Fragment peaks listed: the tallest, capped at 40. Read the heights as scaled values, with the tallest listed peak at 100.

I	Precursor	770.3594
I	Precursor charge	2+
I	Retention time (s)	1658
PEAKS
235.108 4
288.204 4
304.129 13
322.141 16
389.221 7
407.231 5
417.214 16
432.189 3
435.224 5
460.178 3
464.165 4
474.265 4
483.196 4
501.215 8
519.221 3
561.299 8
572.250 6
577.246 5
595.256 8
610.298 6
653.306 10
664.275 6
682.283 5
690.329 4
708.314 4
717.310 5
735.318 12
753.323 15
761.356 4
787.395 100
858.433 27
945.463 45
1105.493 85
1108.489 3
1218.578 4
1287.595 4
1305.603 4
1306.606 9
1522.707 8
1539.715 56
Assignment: AYSIC[+57.0215]SAPESGELR
Probability correct: 0.99
Close rivals: -
Chemical formula: C64H102N18O24S
Neutral mass: 1538.704 Da
Fragment ions: 235.11 is b2+, 288.20 is y2+, 304.13 is b3-H2O+, 322.14 is b3+, 407.23 is a4+, 417.21 is b4-H2O+, 432.19 is internal IC[+57.0215]SA, 435.22 is b4+, 474.27 is y4+, 561.30 is y5+, 577.25 is b5-H2O+, 595.26 is b5+, 653.31 is y12++, 664.28 is b6-H2O+, 682.28 is b6+, 735.32 is b7-H2O+, 753.32 is b7+, 761.36 is prec-H2O++, 787.40 is y7+, 858.43 is y8+, 945.46 is y9+, 1105.49 is y10+, 1218.58 is y11+, 1287.60 is y12-H2O+, 1305.60 is y12+, 1539.72 is prec+

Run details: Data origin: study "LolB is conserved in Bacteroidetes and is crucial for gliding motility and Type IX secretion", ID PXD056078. Sample organism: Flavobacterium johnsoniae. The digest was prepared with trypsin. Source instrument: timsTOF Pro.